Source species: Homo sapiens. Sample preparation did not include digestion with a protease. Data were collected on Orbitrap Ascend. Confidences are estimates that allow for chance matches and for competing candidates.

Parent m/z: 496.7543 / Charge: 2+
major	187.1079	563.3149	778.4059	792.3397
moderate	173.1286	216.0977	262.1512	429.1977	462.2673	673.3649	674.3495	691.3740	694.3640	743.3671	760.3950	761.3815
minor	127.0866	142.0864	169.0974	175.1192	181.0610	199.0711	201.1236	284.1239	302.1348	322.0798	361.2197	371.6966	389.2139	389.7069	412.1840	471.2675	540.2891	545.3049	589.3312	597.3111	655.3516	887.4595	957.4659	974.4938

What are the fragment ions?
175.1192,y1 +R
262.1512,y2 +S
361.2197,y3 +V
462.2673,y4 +T
563.3149,y5 +T
691.3740,y6 +Q
778.4059,y7 +S
389.7069,y7^2
302.1348,b3 +DVS
545.3049,y5-H2O
673.3649,y6-H2O
674.3495,y6-NH3
760.3950,y7-H2O
761.3815,y7-NH3
284.1239,b3-H2O
412.1840,b4-H2O
187.1079,a2
173.1286,TV-CO internal
201.1236,TV internal
216.0977,SQ internal

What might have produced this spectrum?
DVSQTTVSR
ID confidence: confident
Other contenders: none

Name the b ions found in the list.
b3.

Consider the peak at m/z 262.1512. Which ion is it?
m/z 262.1512 = y2; the last 2 residues (SR), charge 1+.

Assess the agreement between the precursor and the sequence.
The computed m/z is 496.7540; the error is therefore +0.6 ppm.

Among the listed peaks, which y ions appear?
y1, y2, y3, y4, y5, y6 and y7.